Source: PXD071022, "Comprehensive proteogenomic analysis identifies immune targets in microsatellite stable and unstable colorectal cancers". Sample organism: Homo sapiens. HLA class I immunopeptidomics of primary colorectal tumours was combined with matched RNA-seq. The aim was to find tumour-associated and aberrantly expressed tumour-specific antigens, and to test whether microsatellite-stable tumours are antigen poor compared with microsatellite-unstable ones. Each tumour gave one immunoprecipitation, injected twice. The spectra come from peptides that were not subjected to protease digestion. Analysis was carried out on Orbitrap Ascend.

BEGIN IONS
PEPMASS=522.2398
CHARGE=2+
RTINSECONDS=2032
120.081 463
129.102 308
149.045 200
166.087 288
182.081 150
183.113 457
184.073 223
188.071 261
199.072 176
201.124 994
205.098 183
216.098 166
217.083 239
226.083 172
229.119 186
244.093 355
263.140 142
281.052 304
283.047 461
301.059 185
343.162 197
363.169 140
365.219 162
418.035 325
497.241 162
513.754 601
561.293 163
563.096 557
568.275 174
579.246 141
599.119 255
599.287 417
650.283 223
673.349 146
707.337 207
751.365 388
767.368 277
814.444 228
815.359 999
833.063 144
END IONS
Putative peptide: EVSESM(ox)KAF - 99%
Mods: oxidation on M6; Chemical formula: C44H70N10O17S; Calculated mass: 1042.4641 Da; Mass error: +0.9 ppm; Explained intensity: 34%; Bond coverage: 4 of 8; Source protein: Protein ecdysoneless homolog (ECD, O95905); Organism: Homo sapiens; Measured neutral mass: 1042.465 Da
Fragment ions: 166.09 (y1) | 365.22 (y3) | 599.29 (y5) | 815.36 (y7) | 229.12 (b2) | 751.37 (y7-CH4SO) | 201.12 (a2) | 363.17 (SM(ox)K internal) | 120.08 (imm(F))